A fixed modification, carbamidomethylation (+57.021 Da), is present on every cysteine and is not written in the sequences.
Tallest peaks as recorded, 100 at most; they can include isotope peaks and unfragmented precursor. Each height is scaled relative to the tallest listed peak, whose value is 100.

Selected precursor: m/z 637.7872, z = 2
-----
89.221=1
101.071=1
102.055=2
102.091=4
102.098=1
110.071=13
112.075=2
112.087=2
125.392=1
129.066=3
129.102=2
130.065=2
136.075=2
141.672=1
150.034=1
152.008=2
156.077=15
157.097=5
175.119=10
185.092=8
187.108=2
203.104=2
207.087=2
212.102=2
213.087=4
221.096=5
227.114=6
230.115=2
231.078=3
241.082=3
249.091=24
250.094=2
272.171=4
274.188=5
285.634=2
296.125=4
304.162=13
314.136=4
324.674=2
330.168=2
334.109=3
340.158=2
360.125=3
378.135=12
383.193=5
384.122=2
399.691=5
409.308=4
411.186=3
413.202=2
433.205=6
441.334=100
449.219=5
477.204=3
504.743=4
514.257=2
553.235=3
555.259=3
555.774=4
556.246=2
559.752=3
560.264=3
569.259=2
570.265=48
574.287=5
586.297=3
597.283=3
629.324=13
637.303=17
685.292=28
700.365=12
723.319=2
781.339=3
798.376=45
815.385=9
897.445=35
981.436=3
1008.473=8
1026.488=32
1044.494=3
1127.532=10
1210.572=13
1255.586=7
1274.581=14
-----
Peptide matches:
1) M(ox)TEVLDHEER [almost certain, 99%]
Modifications: oxidation on M1
Chemical formula: C51H83N15O21S
Theoretical neutral mass: 1273.5609 Da
Matched intensity: 50%
Bonds covered: 9 of 9
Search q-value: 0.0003
Protein: Tuftelin-interacting protein 11 (TFIP11, Q9UBB9)
Taxon: Homo sapiens
Order taken from the database: none
Ions assigned: Imm-E (102.06), Imm-H (110.07), Imm-R-NH3 (112.09), y1 (175.12), b2-CH4SO (185.09), a2 (221.10), b2-H2O (231.08), b2 (249.09), b2 isotope (250.09), y2 (304.16), b3-CH4SO (314.14), internal-TEV (330.17), b3-H2O (360.13), b3 (378.14), y6²⁺ (399.69), b4-CH4SO (413.20), y3 (433.21), b4 (477.20), y8-H2O²⁺ (504.74), y4-NH3 (553.24), y4 (570.27), y5 (685.29), y6 (798.38), y7 (897.45), y8-H2O (1008.47), y8 (1026.49), y9 (1127.53)

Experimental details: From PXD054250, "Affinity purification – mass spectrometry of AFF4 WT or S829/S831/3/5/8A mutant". Sampled organism(s): Homo sapiens. Conditions of this sample: strain: HEK293T; material: cells; treatment: insulin; dose: 100 nM; time: 30 min; extract: anti-FLAG immunoprecipitation. The proteins were cleaved with trypsin. The mass spectrometer was Orbitrap Fusion Lumos. Processing: isotope clusters collapsed and converted to charge 1; other peaks left as measured.